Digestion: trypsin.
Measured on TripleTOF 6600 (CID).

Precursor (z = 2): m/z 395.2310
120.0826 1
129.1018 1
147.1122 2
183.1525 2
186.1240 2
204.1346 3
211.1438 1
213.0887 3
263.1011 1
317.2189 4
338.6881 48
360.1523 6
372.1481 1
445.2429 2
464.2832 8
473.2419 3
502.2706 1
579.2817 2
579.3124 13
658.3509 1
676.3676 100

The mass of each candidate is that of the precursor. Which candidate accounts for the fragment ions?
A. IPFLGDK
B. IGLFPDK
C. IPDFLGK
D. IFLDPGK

Option C: IPDFLGK. Matched b and y ions per candidate: 5 for A, 3 for B, 9 for C and 4 for D.

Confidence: 0.99
Fragment annotation: 120.0826 = imm. F; 129.1018 = y1-H2O; 147.1122 = y1; 183.1525 = a2; 186.1240 = y2-H2O; 204.1346 = y2; 211.1438 = b2; 213.0887 = internal PD; 263.1011 = internal DF; 317.2189 = y3; 338.6881 = y6²⁺; 445.2429 = a4; 464.2832 = y4; 473.2419 = b4; 579.3124 = y5; 658.3509 = y6-H2O; 676.3676 = y6